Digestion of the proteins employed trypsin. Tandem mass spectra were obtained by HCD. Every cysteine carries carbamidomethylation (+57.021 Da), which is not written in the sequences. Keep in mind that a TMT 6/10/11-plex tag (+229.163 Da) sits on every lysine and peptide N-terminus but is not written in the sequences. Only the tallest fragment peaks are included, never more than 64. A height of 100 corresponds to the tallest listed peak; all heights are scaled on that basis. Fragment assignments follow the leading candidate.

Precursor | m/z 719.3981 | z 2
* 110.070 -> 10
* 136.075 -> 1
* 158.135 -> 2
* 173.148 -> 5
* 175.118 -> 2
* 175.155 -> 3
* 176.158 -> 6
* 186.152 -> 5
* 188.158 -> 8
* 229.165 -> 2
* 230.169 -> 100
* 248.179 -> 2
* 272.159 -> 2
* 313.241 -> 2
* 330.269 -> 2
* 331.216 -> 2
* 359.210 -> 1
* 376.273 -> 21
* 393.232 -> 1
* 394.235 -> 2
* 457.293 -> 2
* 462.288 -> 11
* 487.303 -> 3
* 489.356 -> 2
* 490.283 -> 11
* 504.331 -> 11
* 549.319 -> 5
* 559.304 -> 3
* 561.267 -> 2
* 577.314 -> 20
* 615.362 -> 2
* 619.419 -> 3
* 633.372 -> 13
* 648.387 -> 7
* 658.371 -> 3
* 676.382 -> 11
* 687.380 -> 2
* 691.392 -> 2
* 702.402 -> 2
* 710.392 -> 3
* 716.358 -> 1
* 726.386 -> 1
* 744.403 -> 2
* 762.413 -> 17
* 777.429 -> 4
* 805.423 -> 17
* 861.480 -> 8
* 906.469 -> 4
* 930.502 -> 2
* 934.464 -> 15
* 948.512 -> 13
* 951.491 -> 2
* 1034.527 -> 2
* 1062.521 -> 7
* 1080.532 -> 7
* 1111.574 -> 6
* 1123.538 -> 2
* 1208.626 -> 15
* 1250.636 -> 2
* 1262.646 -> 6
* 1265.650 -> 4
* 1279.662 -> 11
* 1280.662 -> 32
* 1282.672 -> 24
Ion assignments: 136.075 = imm(Y) | 230.169 = intact tag | 376.273 = y1 | 462.288 = a2 | 487.303 = y2-NH3 | 490.283 = b2 | 504.331 = y2 | 549.319 = a3 | 559.304 = b3-H2O | 577.314 = b3 | 615.362 = y3-H2O | 633.372 = y3 | 648.387 = a4 | 658.371 = b4-H2O | 676.382 = b4 | 710.392 = p-H2O++ | 744.403 = y4-H2O | 762.413 = y4 | 777.429 = a5 | 805.423 = b5 | 861.480 = y5 | 906.469 = a6 | 930.502 = y6-H2O | 934.464 = b6 | 948.512 = y6 | 1034.527 = a7 | 1062.521 = b7 | 1111.574 = y7
Leading candidate: PYSVEEQK, probability 99%
Modified residues: only the fixed ones | Measured neutral mass: 1436.782 Da